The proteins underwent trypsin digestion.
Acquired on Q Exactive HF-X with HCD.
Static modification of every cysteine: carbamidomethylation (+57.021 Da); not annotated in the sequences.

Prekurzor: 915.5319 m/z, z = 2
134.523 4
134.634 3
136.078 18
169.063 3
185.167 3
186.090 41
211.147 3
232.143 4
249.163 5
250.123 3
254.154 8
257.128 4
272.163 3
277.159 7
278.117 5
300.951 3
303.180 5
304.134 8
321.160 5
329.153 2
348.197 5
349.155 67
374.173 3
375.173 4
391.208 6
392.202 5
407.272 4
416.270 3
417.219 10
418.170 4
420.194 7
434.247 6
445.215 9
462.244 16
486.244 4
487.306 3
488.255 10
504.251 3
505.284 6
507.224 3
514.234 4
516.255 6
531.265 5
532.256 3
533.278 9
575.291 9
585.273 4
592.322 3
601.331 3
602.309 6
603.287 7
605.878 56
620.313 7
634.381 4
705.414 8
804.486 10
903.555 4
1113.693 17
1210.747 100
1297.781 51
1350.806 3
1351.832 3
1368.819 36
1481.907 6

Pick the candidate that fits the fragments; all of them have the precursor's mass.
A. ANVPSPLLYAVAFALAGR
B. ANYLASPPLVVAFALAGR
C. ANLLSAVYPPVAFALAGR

Chosen: B (ANYLASPPLVVAFALAGR). Matched fragment ions of the b and y series: 6 for A, 17 for B and 6 for C.

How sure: near certain, 99%
What each peak is: y2 232.143, y3 303.180, y4 416.270, y5 487.306, y6 634.381, y7 705.414, y8 804.486, y9 903.555, y11 1113.693, y12 1210.747, y12++ 605.878, y13 1297.781, y14 1368.819, y15 1481.907, b2 186.090, b3 349.155, b4 462.244, b5 533.278, b6 620.313, y14-H2O 1350.806, b2-NH3 169.063, b4-NH3 445.215, b5-NH3 516.255, b6-NH3 603.287, a3 321.160, a4 434.247, a5 505.284, internal PL 211.147, internal YL-CO 249.163, internal NY-CO 250.123, internal LAS-H2O 254.154, internal LAS 272.163, internal YL 277.159, internal NY 278.117, internal YLA 348.197, internal PPLV 407.272, imm(Y) 136.078